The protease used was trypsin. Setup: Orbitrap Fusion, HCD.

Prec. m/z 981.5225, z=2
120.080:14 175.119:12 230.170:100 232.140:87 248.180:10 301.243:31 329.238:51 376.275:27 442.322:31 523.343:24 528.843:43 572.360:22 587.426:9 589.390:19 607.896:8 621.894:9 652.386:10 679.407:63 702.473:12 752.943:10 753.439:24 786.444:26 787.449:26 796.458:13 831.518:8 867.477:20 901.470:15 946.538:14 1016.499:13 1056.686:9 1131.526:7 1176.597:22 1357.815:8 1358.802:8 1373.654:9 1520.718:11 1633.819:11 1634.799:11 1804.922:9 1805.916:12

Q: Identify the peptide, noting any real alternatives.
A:
1. [TMT6plex]-VIFLEDDDVAAVVDGR (0.99)

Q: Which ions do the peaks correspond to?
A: 120.080 -> Imm-F; 175.119 -> y1; 230.170 -> whole tag; 232.140 -> y2; 301.243 -> a1; 329.238 -> b1; 442.322 -> b2; 589.390 -> b3; 702.473 -> b4; 786.444 -> y8; 831.518 -> b5; 901.470 -> y9; 946.538 -> b6; 1016.499 -> y10; 1131.526 -> y11; 1176.597 -> b8; 1373.654 -> y13; 1520.718 -> y14